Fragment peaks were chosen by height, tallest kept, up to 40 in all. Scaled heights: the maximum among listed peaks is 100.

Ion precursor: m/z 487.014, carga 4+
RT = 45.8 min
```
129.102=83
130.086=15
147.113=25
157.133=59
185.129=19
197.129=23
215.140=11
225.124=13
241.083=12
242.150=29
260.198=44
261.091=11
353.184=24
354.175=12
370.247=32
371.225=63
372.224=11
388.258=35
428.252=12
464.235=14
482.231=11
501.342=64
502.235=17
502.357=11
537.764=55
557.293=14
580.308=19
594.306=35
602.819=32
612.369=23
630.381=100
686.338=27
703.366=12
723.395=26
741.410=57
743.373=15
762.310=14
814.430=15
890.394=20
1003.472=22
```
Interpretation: ALKDEEKMELQEIQLK (99%)
Modified residues: none | Molecular formula: C84H145N21O29S | Calculated monoisotopic mass: 1944.0238 Da | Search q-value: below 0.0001 | Protein's organism: Homo sapiens
Peak assignments: y1-H2O+ (129.102), y1-NH3+ (130.086), y1+ (147.113), a2+ (157.133), b2+ (185.129), int LQ (242.150), y2+ (260.198), int ME (261.091), y3-H2O+ (370.247), y3-NH3+ (371.225), y3+ (388.258), b4+ (428.252), b8-H2O++ (464.235), b12+++ (482.231), y4+ (501.342), int MELQ (502.235), b9++ (537.764), b5+ (557.293), b10++ (594.306), y5-H2O+ (612.369), y5+ (630.381), b6+ (686.338), y6-NH3+ (741.410), b7+ (814.430)

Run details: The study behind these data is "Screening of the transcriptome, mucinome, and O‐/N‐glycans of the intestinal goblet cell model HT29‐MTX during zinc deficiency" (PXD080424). Species: Homo sapiens. The proteins had been digested by trypsin. Mass spectrometer Orbitrap Eclipse, fragmentation HCD.